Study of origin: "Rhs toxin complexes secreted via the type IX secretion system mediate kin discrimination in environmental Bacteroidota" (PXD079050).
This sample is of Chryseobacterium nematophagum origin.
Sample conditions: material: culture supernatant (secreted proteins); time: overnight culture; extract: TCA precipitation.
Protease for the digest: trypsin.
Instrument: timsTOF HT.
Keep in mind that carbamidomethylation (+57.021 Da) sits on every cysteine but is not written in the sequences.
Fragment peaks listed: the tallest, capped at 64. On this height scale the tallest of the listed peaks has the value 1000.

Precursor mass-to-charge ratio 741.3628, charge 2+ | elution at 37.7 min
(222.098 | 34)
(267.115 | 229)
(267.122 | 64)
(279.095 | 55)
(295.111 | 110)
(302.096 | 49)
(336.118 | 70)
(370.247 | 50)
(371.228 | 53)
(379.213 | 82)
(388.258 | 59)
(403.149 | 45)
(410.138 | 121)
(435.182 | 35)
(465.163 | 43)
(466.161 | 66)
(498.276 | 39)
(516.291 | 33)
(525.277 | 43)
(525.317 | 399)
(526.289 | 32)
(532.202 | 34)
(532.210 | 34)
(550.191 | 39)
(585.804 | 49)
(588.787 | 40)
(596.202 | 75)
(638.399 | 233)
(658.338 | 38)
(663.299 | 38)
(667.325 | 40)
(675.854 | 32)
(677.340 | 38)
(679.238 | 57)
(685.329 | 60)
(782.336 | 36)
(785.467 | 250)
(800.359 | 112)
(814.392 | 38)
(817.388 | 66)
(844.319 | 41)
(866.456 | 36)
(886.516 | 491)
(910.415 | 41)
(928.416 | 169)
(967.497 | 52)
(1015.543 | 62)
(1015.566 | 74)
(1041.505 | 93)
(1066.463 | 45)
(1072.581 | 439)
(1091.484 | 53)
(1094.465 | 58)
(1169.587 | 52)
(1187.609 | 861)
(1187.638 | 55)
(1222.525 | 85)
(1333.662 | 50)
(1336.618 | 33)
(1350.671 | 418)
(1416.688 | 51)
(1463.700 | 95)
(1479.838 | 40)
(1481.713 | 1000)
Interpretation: MYDGETFLHQIK (prob. 0.99)
PTMs: none
Elemental formula: C67H100N16O20S
Explained intensity: 74%
Cleavages seen: 10 of 11
Order taken from the database: I11-K12
Matched peaks: a2+ at 267.115, int YD at 279.095, b2+ at 295.111, int YDG at 336.118, y3-H2O+ at 370.247, y3-NH3+ at 371.228, y3+ at 388.258, int DGET at 403.149, b3+ at 410.138, int YDGE at 465.163, y4+ at 525.317, b5+ at 596.202, y5+ at 638.399, y11-NH3++ at 667.325, b6-H2O+ at 679.238, y6+ at 785.467, b7+ at 844.319, y7+ at 886.516, y8+ at 1015.566, a9+ at 1066.463, y9+ at 1072.581, b9+ at 1094.465, y10-H2O+ at 1169.587, y10+ at 1187.609, b10+ at 1222.525, y11+ at 1350.671, parent+ at 1481.713